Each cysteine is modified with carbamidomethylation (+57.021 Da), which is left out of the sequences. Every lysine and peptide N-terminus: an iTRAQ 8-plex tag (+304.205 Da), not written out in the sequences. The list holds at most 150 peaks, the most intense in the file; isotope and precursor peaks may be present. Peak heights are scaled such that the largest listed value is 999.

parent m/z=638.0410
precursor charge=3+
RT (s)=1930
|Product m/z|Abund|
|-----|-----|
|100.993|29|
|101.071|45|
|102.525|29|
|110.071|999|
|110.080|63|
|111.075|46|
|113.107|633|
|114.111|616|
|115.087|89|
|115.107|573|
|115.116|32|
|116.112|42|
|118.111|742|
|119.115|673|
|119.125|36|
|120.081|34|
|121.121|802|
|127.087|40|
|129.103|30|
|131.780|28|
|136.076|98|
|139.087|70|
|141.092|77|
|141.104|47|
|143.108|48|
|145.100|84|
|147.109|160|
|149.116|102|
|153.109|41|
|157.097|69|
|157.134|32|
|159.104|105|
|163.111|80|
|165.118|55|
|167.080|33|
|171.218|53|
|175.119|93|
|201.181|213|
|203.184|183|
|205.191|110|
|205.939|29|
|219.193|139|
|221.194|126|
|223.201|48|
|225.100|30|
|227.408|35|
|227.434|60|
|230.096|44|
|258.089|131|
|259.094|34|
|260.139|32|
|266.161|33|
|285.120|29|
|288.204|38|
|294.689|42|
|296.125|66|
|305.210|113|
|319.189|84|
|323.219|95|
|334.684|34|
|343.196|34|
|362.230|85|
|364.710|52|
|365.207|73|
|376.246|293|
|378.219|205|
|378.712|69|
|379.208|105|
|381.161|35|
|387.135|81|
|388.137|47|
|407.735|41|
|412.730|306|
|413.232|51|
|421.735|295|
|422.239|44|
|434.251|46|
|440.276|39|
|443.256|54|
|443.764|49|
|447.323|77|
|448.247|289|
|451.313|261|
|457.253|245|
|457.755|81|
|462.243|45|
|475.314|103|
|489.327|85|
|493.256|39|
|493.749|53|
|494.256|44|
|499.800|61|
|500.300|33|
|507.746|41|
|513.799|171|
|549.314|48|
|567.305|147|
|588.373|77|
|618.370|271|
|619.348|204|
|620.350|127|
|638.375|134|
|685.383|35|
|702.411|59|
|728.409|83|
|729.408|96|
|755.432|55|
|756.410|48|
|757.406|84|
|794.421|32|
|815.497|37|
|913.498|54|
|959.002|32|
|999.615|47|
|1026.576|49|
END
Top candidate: ALEHSALAINHK
Chance of being right: 0.99
Formula: C71[13C]14H142N24[15N]2O23 | Calculated mass: 1911.1152 Da | Precursor error: -7.3 ppm | Explained intensity: 61% | Backbone bonds with an ion: 11 of 11 | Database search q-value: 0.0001 | Stretches of unproven order: none
Assigned peaks: 110.071 is imm H, 111.075 is imm H isotope, 113.107 is reporter, 114.111 is reporter, 115.107 is reporter, 115.116 is reporter, 116.112 is reporter, 118.111 is reporter, 119.115 is reporter, 121.121 is reporter, 294.689 is y(2)^2+, 305.210 is intact tag, 343.196 is y(3)-NH3^2+, 376.246 is b(1), 378.219 is b(4)^2+, 412.730 is b(5)-H2O^2+, 413.232 is b(5)-H2O^2+ isotope, 421.735 is b(5)^2+, 422.239 is b(5)^2+ isotope, 443.764 is y(5)^2+, 448.247 is b(6)-H2O^2+, 451.313 is y(1), 457.253 is b(6)^2+, 457.755 is b(6)^2+ isotope, 489.327 is b(2), 513.799 is b(7)^2+, 549.314 is b(8)^2+, 588.373 is y(2), 618.370 is b(3), 685.383 is y(3)-NH3, 702.411 is y(3), 755.432 is b(4), 815.497 is y(4), 913.498 is b(6), 999.615 is y(6), 1026.576 is b(7)

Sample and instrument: organism=Capra hircus. Recorded for this sample: strain: Anhui white goat; material: ovary; itraq mix: prepubertal and pubertal ovaries. Peptides were produced with trypsin as the protease. Instrument: Q Exactive HF.